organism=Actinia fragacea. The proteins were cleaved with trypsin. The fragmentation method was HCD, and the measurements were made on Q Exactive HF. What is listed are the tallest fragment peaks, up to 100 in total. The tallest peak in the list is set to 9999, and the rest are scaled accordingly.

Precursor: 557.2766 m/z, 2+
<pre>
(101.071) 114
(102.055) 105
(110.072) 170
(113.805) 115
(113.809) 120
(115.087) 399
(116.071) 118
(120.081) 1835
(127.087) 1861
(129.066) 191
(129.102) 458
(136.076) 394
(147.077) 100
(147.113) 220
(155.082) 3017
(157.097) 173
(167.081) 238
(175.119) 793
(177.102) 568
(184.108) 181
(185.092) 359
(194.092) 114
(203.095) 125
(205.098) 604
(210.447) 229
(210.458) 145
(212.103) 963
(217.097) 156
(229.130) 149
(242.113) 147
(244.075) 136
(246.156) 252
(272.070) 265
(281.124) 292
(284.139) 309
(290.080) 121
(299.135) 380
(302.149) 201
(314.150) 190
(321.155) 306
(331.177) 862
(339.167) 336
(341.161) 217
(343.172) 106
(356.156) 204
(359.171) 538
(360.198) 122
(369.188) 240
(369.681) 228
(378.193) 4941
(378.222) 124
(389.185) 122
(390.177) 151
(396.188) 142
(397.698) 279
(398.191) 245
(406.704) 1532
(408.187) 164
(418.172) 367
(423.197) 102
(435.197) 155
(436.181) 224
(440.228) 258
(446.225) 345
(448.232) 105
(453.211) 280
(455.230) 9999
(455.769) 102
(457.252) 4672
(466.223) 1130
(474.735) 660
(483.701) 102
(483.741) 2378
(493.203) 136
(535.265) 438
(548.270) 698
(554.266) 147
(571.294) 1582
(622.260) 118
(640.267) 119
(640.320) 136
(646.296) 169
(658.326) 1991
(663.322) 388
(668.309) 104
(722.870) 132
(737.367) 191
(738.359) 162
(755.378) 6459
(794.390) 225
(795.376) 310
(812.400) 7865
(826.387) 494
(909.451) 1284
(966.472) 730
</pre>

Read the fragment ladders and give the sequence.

Precursor record: m/z 557.2766 | charge 2+ | neutral mass 1112.539 Da.

Stepping through the y ions from the C-terminus, beginning from water plus a proton (19.018):
y1 175.119: +156.101 = R
y2 246.156: +71.037 = A
y3 360.198: +114.042 = N
y4 457.252: +97.054 = P
y5 571.294: +114.042 = N
y6 658.326: +87.032 = S
y7 755.378: +97.052 = P
y8 812.400: +57.022 = G
y9 909.451: +97.051 = P
y10 966.472: +57.021 = G
How far from the last y ion to MH+? 147.07 = F

b series, reading in from the N-terminus, initial value a proton (1.007):
b2 205.098: +204.091 = perhaps F + G (order unknown)
b3 302.149: +97.051 = P
b4 359.171: +57.022 = G

Calculated mass 1112.536 Da; matched peptide FGPGPSNPNAR.

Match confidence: secure
Peak annotations: 175.119 is y1 | 246.156 is y2 | 360.198 is y3 | 457.252 is y4 | 571.294 is y5 | 658.326 is y6 | 755.378 is y7 | 378.193 is y7++ | 812.400 is y8 | 406.704 is y8++ | 909.451 is y9 | 455.230 is y9++ | 966.472 is y10 | 483.741 is y10++ | 205.098 is b2 | 302.149 is b3 | 359.171 is b4 | 229.130 is y2-NH3 | 343.172 is y3-NH3 | 440.228 is y4-NH3 | 554.266 is y5-NH3 | 640.320 is y6-H2O | 321.155 is y6-NH3++ | 737.367 is y7-H2O | 738.359 is y7-NH3 | 369.188 is y7-H2O++ | 369.681 is y7-NH3++ | 794.390 is y8-H2O | 795.376 is y8-NH3 | 397.698 is y8-H2O++ | 398.191 is y8-NH3++ | 446.225 is y9-H2O++ | 474.735 is y10-H2O++ | 284.139 is b3-H2O | 341.161 is b4-H2O | 640.267 is b7-NH3 | 177.102 is a2 | 331.177 is a4 | 548.270 is precursor-H2O++ | 127.087 is int. GP-CO | 155.082 is int. GP | 157.097 is int. PS-CO | 167.081 is int. PS-H2O | 184.108 is int. NP-CO | 185.092 is int. PS | 212.103 is int. NP | 242.113 is int. GPS | 281.124 is int. PSN-H2O | 299.135 is int. PSN | 339.167 is int. PGPS | 356.156 is int. GPSN | 396.188 is int. PSNP | 453.211 is int. PGPSN | 120.081 is Imm-F